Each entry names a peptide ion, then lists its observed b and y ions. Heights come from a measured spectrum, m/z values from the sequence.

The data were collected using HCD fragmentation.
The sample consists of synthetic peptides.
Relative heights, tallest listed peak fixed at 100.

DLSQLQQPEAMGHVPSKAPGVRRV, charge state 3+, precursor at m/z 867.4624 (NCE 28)
229.118	14	b2
316.150	3	b3
342.219	3	y6 2+
377.738	5	y7 2+
444.209	8	b4
485.301	2	y9 2+
533.828	29	y10 2+
557.293	9	b5
583.362	3	y11 2+
651.891	2	y12 2+
680.402	4	y13 2+
685.352	3	b6
745.922	4	y14 2+
781.441	7	y15 2+
813.410	4	b7
845.962	4	y16 2+
894.489	100	y17 2+
958.518	31	y18 2+
1022.547	37	y19 2+
1079.089	22	y20 2+
1143.118	6	y21 2+
1186.634	9	y22 2+

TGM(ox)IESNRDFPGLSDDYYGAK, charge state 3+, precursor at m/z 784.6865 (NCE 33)
147.113	60	y1
159.076	29	b2
218.150	28	y2
275.171	73	y3
306.112	91	b3
419.196	5	b4
438.235	58	y4
510.724	16	b9 2+
548.238	8	b5
584.259	8	b10 2+
593.275	57	y11 2+
601.298	56	y5
716.325	43	y6
749.313	19	b7
831.352	20	y7
902.910	62	y16 2+
918.384	81	y8
967.432	100	y17 2+
1020.441	32	b9
1023.974	83	y18 2+
1031.468	27	y9
1088.490	52	y10
1167.510	35	b10
1185.542	62	y11

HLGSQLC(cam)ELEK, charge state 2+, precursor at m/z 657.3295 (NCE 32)
147.113	20	y1
251.150	100	b2
262.135	1	b5 2+
276.155	13	y2
308.172	4	b3
318.677	4	b6 2+
389.239	13	y3
395.204	3	b4
396.202	1	y6 2+
398.692	3	b7 2+
463.213	2	b8 2+
503.747	1	y8 2+
518.282	9	y4
519.755	1	b9 2+
523.262	10	b5
584.277	2	b10 2+
588.800	1	y10 2+
636.346	16	b6
678.313	15	y5
791.397	8	y6
796.377	7	b7
919.455	2	y7
925.420	22	b8
1006.487	6	y8
1038.504	10	b9
1063.509	65	y9
1167.546	6	b10
1176.593	22	y10

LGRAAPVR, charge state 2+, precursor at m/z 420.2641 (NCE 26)
175.119	99	y1
283.674	36	b6 2+
327.214	19	b3
335.211	7	y6 2+
363.722	5	y7 2+
371.240	16	y3
442.277	6	y4
469.288	25	b5
513.314	65	y5
665.409	100	b7